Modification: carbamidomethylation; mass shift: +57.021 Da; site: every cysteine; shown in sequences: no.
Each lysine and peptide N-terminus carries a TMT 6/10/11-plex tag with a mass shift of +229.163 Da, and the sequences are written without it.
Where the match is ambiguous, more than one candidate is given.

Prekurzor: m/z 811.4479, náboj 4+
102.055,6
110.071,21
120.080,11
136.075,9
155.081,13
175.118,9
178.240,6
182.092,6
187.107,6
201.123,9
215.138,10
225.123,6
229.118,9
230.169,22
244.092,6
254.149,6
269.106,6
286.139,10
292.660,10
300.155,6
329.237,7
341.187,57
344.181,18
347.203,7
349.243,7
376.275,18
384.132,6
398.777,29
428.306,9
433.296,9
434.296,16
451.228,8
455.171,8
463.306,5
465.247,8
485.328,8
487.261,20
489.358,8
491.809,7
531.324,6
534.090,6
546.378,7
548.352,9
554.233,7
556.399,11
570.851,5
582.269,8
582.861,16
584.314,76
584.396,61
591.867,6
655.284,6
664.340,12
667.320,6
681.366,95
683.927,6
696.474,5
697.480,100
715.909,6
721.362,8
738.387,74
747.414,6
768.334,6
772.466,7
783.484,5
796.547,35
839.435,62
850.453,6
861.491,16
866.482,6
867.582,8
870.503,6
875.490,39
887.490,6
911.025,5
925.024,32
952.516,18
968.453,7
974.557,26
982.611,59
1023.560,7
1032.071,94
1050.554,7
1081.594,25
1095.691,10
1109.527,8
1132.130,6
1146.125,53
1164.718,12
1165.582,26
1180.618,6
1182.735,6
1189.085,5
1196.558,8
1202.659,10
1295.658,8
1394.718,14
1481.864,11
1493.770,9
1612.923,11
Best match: VVGVLVADLSLADMHVVDVELTGPPGPTGR
Chance of being right: 0.99
Lower-ranked matches: none close
Elemental formula: C141[13C]4H241N36[15N]O44S
Calculated monoisotopic mass: 3241.7583 Da
Precursor error: +1.3 ppm
Explained intensity: 75%
Measured neutral mass: 3241.762 Da
Stretches of unproven order: L11-D13, V19-E20, G26-G29
Annotated peaks:
* 102.06 = Imm-E
* 110.07 = Imm-H
* 155.08 = internal GP
* 175.12 = y(1)
* 201.12 = internal LS
* 215.14 = internal LT
* 229.12 = internal DL
* 230.17 = cleaved tag
* 269.11 = internal MH
* 286.14 = internal VAD
* 292.66 = y(6)^2+
* 300.16 = internal ADL
* 329.24 = b(1)
* 341.19 = y(7)^2+
* 344.18 = internal ELT
* 384.13 = internal DMH
* 428.31 = b(2)
* 451.23 = internal HVVD
* 455.17 = internal ADMH
* 485.33 = b(3)
* 487.26 = y(5)
* 556.40 = a(4)
* 584.31 = y(6)
* 584.40 = b(4)
* 664.34 = y(7)-NH3
* 681.37 = y(7)
* 697.48 = b(5)
* 721.36 = y(8)-NH3
* 738.39 = y(8)
* 796.55 = b(6)
* 839.44 = y(9)
* 866.48 = b(15)-H2O^2+
* 867.58 = b(7)
* 875.49 = b(15)^2+
* 925.02 = b(16)^2+
* 952.52 = y(10)
* 974.56 = b(17)^2+
* 982.61 = b(8)
* 1032.07 = b(18)^2+
* 1081.59 = precursor^3+
* 1095.69 = b(9)
* 1146.13 = b(20)^2+
* 1164.72 = b(10)-H2O
* 1180.62 = y(12)
* 1182.74 = b(10)
* 1202.66 = b(21)^2+
* 1295.66 = y(13)
* 1394.72 = y(14)
* 1481.86 = b(13)
* 1612.92 = b(14)

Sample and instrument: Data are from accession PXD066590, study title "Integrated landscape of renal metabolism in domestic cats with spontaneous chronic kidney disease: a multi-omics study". The sample analysed here came from Felis catus. Digestion of the proteins employed trypsin. Spectra were acquired on Orbitrap Fusion Lumos.